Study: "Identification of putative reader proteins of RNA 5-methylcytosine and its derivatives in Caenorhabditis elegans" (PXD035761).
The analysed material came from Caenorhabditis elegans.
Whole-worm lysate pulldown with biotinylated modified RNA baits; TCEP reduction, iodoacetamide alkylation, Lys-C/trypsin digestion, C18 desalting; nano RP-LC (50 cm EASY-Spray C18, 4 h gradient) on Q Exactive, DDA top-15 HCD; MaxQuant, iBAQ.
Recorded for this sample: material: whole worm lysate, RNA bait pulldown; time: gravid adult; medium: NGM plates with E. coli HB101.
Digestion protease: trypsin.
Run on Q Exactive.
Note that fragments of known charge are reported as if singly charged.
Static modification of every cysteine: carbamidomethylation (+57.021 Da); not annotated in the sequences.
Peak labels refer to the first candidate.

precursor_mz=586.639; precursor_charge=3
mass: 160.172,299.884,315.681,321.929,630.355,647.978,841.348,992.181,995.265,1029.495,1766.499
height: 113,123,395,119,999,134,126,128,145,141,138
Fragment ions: 630.355 is y6, 315.681 is y6++, 1029.495 is b9
Assignment: IRLESEDEGVPSTAVR
Certainty: weak
Measured neutral mass: 1756.895 Da